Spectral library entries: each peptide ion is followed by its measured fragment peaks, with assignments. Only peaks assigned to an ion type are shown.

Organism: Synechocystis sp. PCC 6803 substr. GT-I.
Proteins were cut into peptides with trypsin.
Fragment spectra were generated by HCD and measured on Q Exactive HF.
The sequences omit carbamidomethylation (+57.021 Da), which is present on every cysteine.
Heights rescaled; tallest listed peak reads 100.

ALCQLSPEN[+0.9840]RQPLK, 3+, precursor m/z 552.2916
129.102 19 y1-H2O / 133.043 53 C(cam) immonium / 147.113 14 y1 / 157.134 100 a2 / 185.129 35 b2 / 242.150 8 int QL
289.097 62 int CQ / 378.721 15 y6(2+) / 402.181 22 int LCQ / 489.213 8 int CQLS / 490.918 18 y12(3+) / 491.769 57 y8(2+)
535.285 43 y9(2+) / 591.828 35 y10(2+) / 641.409 22 y5 / 646.853 8 y11-H2O(2+) / 647.344 53 y11-NH3(2+) / 655.859 14 y11(2+)
735.871 63 y12(2+) / 756.435 20 y6 / 982.533 61 y8 / 1069.563 23 y9
How sure: near certain